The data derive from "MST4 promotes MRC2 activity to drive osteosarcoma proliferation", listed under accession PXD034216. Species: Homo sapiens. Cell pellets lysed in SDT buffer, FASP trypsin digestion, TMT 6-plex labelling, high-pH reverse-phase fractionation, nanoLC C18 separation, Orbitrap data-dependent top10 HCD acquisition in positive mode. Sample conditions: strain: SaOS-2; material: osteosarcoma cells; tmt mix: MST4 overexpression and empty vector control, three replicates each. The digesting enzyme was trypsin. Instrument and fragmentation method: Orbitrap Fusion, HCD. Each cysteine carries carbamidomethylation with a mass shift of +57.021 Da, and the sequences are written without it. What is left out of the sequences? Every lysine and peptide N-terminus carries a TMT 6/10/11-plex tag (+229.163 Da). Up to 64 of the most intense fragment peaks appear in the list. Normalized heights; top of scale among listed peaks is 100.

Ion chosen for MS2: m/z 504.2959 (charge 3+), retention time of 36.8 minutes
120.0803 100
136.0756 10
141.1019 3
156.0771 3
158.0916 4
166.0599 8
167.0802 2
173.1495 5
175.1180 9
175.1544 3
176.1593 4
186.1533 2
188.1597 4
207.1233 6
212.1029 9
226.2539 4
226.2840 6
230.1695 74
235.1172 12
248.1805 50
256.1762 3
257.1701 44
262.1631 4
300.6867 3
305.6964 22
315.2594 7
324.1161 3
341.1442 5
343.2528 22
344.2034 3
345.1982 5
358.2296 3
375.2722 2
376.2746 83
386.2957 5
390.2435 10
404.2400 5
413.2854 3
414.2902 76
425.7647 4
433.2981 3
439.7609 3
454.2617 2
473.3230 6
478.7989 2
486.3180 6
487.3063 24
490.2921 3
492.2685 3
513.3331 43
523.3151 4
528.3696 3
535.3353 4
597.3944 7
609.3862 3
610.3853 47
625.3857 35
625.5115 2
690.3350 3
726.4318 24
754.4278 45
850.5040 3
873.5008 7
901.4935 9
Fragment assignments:
ion	m/z
F immonium	120.0803
int PH-CO	207.1233
int PN	212.1029
intact tag	230.1695
int PH	235.1172
y2 2+	257.1701
y3 2+	305.6964
a1	315.2594
int PNE	341.1442
b1	343.2528
y1	376.2746
a2	386.2957
b2	414.2902
y2	513.3331
a4	597.3944
y3	610.3853
b4	625.3857
a5	726.4318
b5	754.4278
a6	873.5008
b6	901.4935
Putative peptide: LAPNEFPHK
Estimated probability: 0.99
Formula: C65[13C]8H113N15[15N]2O17
Calculated mass: 1509.8709 Da
Mass error: -3.4 ppm
Bonds covered: 7 of 8
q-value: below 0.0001
Taxon: Homo sapiens